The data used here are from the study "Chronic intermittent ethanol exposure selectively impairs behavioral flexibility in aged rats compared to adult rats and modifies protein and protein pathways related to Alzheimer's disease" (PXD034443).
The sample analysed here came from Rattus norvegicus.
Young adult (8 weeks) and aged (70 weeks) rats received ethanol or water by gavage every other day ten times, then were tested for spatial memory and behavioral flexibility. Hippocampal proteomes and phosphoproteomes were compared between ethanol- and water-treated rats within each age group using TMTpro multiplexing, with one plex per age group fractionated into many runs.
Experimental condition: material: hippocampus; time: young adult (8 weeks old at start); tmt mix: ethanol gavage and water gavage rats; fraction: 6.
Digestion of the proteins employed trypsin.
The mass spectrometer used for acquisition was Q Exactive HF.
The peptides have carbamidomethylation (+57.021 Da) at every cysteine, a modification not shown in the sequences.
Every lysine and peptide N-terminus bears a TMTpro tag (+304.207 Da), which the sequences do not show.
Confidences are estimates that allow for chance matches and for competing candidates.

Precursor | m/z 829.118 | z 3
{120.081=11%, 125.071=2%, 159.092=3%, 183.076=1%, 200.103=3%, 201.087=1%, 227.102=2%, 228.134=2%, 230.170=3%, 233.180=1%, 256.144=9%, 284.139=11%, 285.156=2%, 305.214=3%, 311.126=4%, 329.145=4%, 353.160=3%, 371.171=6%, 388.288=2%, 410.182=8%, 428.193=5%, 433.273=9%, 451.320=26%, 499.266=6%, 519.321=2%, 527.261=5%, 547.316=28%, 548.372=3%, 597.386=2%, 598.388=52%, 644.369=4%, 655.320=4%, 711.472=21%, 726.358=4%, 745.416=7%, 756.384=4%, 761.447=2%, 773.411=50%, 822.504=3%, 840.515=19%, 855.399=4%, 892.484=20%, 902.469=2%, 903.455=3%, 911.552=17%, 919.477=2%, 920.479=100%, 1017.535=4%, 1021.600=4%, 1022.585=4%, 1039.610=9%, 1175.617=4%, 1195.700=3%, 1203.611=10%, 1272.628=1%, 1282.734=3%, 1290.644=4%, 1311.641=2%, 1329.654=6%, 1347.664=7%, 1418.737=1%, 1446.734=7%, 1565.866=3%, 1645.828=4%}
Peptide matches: {"QNPEFPWSGVQAEIFK": 0.99}
Modified residues: only the fixed ones
Chemical formula: C104[13C]14H175N23[15N]4O31
Theoretical neutral mass: 2484.3298 Da
Bonds covered: 15 of 15
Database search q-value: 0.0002
Protein match: Tubulin tyrosine ligase like 12 (Ttll12, D4A1Q9)
Location: 582-597
Organism: Rattus norvegicus
Stretches of unproven order: none
Fragment assignments: 920.48 is b(5), 598.39 is y(2), 773.41 is b(4), 547.32 is b(2), 451.32 is y(1), 711.47 is y(3), 892.48 is a(5), 840.52 is y(4), 911.55 is y(5), 120.08 is immonium F, 284.14 is int PW, 1203.61 is b(7), 433.27 is b(1), 1039.61 is y(6), 256.14 is int PW-28, 1347.66 is b(9), 1446.73 is b(10), 745.42 is a(4), 1329.65 is b(9)-18, 371.17 is int PWS, 428.19 is int PWSG, 527.26 is int PWSGV, 1022.59 is y(6)-17, 655.32 is int PWSGVQ, 1645.83 is b(12), 329.15 is int QAE, 756.38 is b(4)-17, 1017.54 is b(6), 1290.64 is b(8), 644.37 is b(3), 1175.62 is a(7), 1021.60 is y(6)-18, 200.10 is int QA, 903.46 is b(5)-17, 159.09 is immonium W, 305.21 is cleaved tag, 822.50 is y(4)-18, 1195.70 is y(8), 1282.73 is y(9), 1565.87 is y(11), 353.16 is int PWS-18, 227.10 is int PE, 519.32 is a(2), 902.47 is b(5)-18, 285.16 is int GVQ, 228.13 is int VQ, 1272.63 is b(8)-18, 183.08 is int AE-18, 201.09 is int AE, 1418.74 is a(10)